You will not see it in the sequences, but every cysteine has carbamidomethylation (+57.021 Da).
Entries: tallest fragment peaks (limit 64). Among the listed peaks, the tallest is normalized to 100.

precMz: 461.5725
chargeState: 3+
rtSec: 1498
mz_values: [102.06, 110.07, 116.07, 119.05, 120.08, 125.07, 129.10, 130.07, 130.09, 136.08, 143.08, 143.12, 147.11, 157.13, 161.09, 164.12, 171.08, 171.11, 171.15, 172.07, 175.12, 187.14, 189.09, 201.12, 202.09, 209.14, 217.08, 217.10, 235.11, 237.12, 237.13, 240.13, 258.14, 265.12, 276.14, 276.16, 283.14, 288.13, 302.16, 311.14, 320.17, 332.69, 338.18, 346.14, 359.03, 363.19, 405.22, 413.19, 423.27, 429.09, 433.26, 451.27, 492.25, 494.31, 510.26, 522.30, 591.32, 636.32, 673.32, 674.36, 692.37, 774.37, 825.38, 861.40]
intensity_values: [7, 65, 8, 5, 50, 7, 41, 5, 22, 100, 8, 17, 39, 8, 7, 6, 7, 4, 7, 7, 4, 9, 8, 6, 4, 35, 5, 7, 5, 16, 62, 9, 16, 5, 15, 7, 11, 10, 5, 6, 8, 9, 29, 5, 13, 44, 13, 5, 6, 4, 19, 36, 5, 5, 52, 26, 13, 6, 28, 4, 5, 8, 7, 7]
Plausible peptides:
#1 HVTLASTYFSEK 0.99
Modified residues: none
Chemical formula: C63H95N15O20
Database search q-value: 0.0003
Organism: Coprothermobacter proteolyticus
Stretches of unproven order: H1-V2
Peak assignments:
| m/z | ion |
|---|---|
| 102.06 | immonium E |
| 110.07 | immonium H |
| 120.08 | immonium F |
| 129.10 | y1-H2O |
| 130.09 | y1-NH3 |
| 136.08 | immonium Y |
| 147.11 | y1 |
| 161.09 | internal-ST-CO |
| 171.08 | internal-ST-H2O |
| 189.09 | internal-ST |
| 201.12 | internal-VT |
| 209.14 | a2 |
| 217.08 | internal-SE |
| 217.10 | internal-FS-H2O |
| 235.11 | internal-FS |
| 237.12 | internal-TY-CO |
| 237.13 | b2 |
| 258.14 | y2-H2O |
| 265.12 | internal-TY |
| 276.16 | y2 |
| 283.14 | internal-YF-CO |
| 311.14 | internal-YF |
| 320.17 | b3-H2O |
| 338.18 | b3 |
| 363.19 | y3 |
| 423.27 | a4 |
| 433.26 | b4-H2O |
| 451.27 | b4 |
| 492.25 | y4-H2O |
| 494.31 | a5 |
| 510.26 | y4 |
| 522.30 | b5 |
| 591.32 | b6-H2O |
| 673.32 | y5 |
| 692.37 | b7-H2O |
| 774.37 | y6 |
| 861.40 | y7 |

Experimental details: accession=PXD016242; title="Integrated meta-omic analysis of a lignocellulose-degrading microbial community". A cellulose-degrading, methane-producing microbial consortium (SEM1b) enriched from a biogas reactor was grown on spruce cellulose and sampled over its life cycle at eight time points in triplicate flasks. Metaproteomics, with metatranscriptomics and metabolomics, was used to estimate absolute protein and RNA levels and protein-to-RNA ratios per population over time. Sample conditions: organism: SEM1b microbial consortium (Ruminiclostridium thermocellum, Coprothermobacter proteolyticus, Methanothermobacter thermautotrophicus and others); material: cells from culture; medium: spruce cellulose medium; time: 23 h. Protease: trypsin. These are HCD spectra acquired on Q Exactive.